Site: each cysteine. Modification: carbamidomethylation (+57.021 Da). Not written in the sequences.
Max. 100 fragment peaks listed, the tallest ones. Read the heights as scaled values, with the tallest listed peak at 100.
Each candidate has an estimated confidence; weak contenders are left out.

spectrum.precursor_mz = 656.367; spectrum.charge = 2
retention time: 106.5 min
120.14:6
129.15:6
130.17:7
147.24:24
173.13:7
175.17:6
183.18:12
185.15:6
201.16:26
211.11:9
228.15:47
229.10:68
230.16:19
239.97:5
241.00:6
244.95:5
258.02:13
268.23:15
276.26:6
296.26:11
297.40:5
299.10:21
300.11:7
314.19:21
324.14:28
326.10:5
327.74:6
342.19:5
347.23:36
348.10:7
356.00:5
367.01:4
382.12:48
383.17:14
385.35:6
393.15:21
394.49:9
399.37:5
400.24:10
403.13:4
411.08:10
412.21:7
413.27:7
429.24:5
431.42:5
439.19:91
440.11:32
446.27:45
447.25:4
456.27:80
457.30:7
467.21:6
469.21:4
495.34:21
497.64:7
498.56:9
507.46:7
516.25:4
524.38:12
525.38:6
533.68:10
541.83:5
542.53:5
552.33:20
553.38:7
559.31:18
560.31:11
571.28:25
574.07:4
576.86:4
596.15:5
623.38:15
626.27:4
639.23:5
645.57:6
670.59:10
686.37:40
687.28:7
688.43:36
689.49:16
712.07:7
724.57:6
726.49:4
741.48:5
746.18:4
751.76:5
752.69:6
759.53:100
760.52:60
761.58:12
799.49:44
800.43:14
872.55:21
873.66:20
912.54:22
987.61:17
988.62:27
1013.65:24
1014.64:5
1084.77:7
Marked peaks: {"y1": 175.17, "y4": 456.27, "y5": 571.28, "y6": 686.37, "y7": 799.49, "y8": 912.54, "y9": 1013.65, "b2": 228.15, "b3": 299.10, "b4": 400.24, "b7": 741.48, "y3-17": 342.19, "b5-18": 495.34, "y4 13C": 457.30, "y6 13C": 687.28, "y7 13C": 800.43, "y9 13C": 1014.64}
Best candidate: (carb)-ALATLIDDPALR
ID confidence: 0.80
Measured neutral mass: 1310.719 Da

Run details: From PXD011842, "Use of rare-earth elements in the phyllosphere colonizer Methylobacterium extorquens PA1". Origin (species): Methylorubrum extorquens PA1. Conditions of this sample: strain: PA1; material: bacterial cells. The protease here was trypsin. These are HCD spectra acquired on Orbitrap Fusion. Fragment masses are of low resolution, good to about 0.5 m/z.